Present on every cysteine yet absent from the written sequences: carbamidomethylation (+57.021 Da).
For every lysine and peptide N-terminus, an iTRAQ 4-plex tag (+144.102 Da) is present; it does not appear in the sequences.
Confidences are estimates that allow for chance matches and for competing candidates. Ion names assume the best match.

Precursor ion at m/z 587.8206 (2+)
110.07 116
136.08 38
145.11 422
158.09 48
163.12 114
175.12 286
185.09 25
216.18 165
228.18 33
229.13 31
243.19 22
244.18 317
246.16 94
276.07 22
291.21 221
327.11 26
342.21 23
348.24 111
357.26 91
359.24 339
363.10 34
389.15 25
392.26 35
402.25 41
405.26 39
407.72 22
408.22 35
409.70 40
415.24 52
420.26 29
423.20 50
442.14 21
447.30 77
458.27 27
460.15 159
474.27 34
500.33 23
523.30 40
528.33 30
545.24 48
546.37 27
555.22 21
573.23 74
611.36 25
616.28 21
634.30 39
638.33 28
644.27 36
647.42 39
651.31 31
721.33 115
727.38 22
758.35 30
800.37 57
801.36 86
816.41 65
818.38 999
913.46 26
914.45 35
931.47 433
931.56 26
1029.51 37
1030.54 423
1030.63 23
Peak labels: 175.12 -> y1 +R, 246.16 -> y2 +A, 359.24 -> y3 +L, 474.27 -> y4 +D, 634.30 -> y5 +C, 721.33 -> y6 +S, 818.38 -> y7 +P, 409.70 -> y7++, 931.47 -> y8 +L, 244.18 -> b1 +V, 357.26 -> b2 +L, 816.41 -> b6, 158.09 -> y1-NH3, 229.13 -> y2-NH3, 342.21 -> y3-NH3, 800.37 -> y7-H2O, 801.36 -> y7-NH3, 913.46 -> y8-H2O, 914.45 -> y8-NH3, 216.18 -> a1, 185.09 -> int(PS), 276.07 -> int(CD), 363.10 -> int(SCD), 389.15 -> int(CDL), 460.15 -> int(PSCD), 573.23 -> int(PSCDL), 644.27 -> int(PSCDLA), 145.11 -> tag ion
First choice: VLPSCDLAR 99%
PTMs: only the fixed ones; Formula: C47[13C]3H87N14[15N]O15S; Calculated monoisotopic mass: 1173.6298 Da; Explained intensity: 67%; Protein: Dehydrogenase/reductase SDR family member 1 (Dhrs1, Q99L04); Protein's organism: Mus musculus; Order not fixed by the main ion series: none

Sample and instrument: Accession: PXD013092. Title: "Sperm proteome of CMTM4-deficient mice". This sample is of Mus musculus origin. Experimental condition: material: sperm; itraq mix: Cmtm4 knockout and wild type. Proteolytic enzyme: trypsin. Tandem mass spectra were obtained on Q Exactive.